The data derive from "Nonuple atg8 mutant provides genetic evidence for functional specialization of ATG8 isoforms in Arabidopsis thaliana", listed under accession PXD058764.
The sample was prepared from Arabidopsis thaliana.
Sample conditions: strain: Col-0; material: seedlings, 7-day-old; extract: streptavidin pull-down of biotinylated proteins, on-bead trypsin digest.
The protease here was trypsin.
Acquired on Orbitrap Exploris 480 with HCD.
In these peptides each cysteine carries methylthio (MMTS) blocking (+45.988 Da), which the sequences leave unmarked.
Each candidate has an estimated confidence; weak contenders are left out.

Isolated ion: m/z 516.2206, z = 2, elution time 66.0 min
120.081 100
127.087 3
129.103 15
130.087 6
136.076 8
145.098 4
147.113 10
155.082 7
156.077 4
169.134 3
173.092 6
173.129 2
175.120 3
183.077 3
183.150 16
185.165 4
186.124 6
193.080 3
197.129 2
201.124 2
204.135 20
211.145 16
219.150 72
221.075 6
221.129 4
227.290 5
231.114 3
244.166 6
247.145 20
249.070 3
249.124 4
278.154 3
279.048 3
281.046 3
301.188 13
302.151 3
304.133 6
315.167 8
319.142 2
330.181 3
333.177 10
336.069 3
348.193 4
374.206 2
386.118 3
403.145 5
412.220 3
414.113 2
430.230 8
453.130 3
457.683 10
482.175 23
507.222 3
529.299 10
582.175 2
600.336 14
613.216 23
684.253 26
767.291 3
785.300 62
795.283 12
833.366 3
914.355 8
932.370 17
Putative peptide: VFTAMCEGK (99%)
Modified residues: only the fixed ones
Elemental formula: C43H70N10O13S3
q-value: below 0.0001
Measured neutral mass: 1030.427 Da
Assignments:
120.081 → imm F
129.103 → y1-H2O
130.087 → y1-NH3
145.098 → TA-CO internal
147.113 → y1
155.082 → TA-H2O internal
173.092 → TA internal
186.124 → y2-H2O
204.135 → y2
219.150 → a2
221.129 → FT-CO internal
231.114 → FT-H2O internal
247.145 → b2
249.124 → FT internal
279.048 → CE internal
281.046 → MC internal
304.133 → TAM internal
315.167 → y3-H2O
330.181 → b3-H2O
333.177 → y3
336.069 → CEG internal
348.193 → b3
453.130 → TAMC internal
457.683 → y8-H2O^2
482.175 → y4
507.222 → parent-H2O^2
613.216 → y5
684.253 → y6
767.291 → y7-H2O
785.300 → y7
914.355 → y8-H2O
932.370 → y8